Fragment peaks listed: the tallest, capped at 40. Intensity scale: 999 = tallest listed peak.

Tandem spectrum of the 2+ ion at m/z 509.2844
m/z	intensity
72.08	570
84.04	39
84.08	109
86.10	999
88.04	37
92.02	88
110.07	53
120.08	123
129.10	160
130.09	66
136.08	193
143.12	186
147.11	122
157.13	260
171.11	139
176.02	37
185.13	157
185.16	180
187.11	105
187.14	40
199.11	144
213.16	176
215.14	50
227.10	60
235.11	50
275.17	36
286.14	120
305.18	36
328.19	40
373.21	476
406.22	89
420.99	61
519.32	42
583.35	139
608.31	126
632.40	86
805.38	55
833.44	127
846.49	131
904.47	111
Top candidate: IASYPIPEK
Confidence: 99%
Modifications: none
Chemical formula: C48H76N10O14
Calculated monoisotopic mass: 1016.5542 Da
Error: -0.0 ppm
Share of listed intensity explained: 54%
From protein: Lipoprotein (SAMN05444388_108132, A0A1M5RFH9)
Neutral mass: 1016.554 Da
Stretches of unproven order: S3-Y4, P5-I6, P7-E8
Peak annotations:
86.10 immonium L/I
373.21 y3
157.13 a2
136.08 immonium Y
129.10 y1-H2O
185.13 b2
199.11 int(PE-CO)
583.35 y5
833.44 y7
147.11 y1
904.47 y8
84.08 immonium K-NH3
130.09 y1-NH3
227.10 int(PE)
84.04 immonium E-H2O

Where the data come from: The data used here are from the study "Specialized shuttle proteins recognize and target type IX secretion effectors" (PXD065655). Taxon: Flavobacterium johnsoniae. The sample: strain: CJ1827 (streptomycin-resistant derivative of ATCC 17061); material: cell lysate; medium: Casitone Yeast Extract (CYE); extract: anti-GFP co-immunoprecipitation after DSSO cross-linking. The proteins had been digested by trypsin. The peptides were measured on Q Exactive Plus. Multiply charged fragments may be listed at their singly charged m/z, since the data were charge-deconvoluted.